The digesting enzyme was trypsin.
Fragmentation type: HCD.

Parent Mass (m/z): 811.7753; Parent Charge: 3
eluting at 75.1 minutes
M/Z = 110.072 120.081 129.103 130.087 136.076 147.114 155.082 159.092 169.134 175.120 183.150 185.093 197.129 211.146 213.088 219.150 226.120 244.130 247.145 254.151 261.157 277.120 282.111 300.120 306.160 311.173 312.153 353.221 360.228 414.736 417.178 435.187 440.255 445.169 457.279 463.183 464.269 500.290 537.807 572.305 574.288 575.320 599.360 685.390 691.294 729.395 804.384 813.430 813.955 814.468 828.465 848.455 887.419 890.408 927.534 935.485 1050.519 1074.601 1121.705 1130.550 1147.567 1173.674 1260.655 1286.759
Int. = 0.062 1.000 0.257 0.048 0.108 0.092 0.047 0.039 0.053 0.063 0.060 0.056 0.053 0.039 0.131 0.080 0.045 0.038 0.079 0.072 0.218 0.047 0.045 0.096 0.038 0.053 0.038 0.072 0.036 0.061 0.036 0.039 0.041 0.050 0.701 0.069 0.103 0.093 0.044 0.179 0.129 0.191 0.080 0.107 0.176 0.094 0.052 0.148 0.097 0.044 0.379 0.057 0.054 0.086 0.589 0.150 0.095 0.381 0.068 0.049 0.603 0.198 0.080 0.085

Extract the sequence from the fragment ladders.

Charge 3+ and m/z 811.7753 put the neutral mass of the precursor at 2432.304 Da.

y ladder, starting at 19.018 for water plus a proton, read from the C-terminus:
y1 147.114: +128.096 = K
y2 261.157: +114.043 = N
y3 360.228: +99.071 = V
y4 457.279: +97.051 = P
y5 572.305: +115.026 = D
y6 685.390: +113.085 = L/I
y7 848.455: +163.065 = Y
y8 935.485: +87.030 = S
y9 1050.519: +115.034 = D
y10 1147.567: +97.048 = P
y11 1260.655: +113.088 = L/I
Last y ion to MH+: 1172.66 = a gap, left open

In the b series, reading runs from the N-terminus and begins at a proton (1.007):
b? 575.320: +574.313 = a gap, left open
b? 729.395: +154.075 = a gap consistent with G + P
b? 828.465: +99.070 = V
b? 927.534: +99.069 = V
b? 1074.601: +147.067 = F
b? 1173.674: +99.073 = V
b? 1286.759: +113.085 = L/I

Together the steps give <gap 574.313><gap 154.075>VVFVLPDSYLDPVNK, with each open stretch written as its mass. L is written for L/I.

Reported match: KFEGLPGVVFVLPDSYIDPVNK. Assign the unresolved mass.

574.313: KFEGL, 574.311 by calculation
154.075: PG, 154.074 by calculation
The peptide's calculated mass is 2432.299 Da.

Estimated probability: 99%
Annotated peaks: {"120.081": "imm F", "457.279": "y4+", "1147.567": "y10+", "927.534": "b9+", "1074.601": "b10+", "828.465": "b8+", "129.103": "y1-H2O+", "261.157": "y2+", "1173.674": "b11+", "575.320": "b5+", "572.305": "y5+", "691.294": "int PDSYID", "935.485": "y8+", "213.088": "int PD", "574.288": "y10++", "136.076": "imm Y", "685.390": "y6+", "464.269": "b9++", "300.120": "int PDS", "1050.519": "y9+", "729.395": "b7+", "500.290": "int PGVVF", "147.114": "y1+", "1286.759": "b12+", "599.360": "int PGVVFV", "219.150": "int VF-CO", "1260.655": "y11+", "247.145": "int VF", "254.151": "int PGV", "353.221": "int PGVV", "463.183": "int PDSY", "414.736": "b8++", "183.150": "int LP-CO", "848.455": "y7+", "185.093": "int PD-CO", "311.173": "int PVN", "169.134": "int PV-CO", "197.129": "int PV", "1130.550": "y10-NH3+", "130.087": "y1-NH3+", "155.082": "int PG", "277.120": "int FE", "282.111": "int PDS-H2O", "537.807": "b10++", "440.255": "y4-NH3+", "211.146": "int LP", "244.130": "y2-NH3+", "360.228": "y3+"}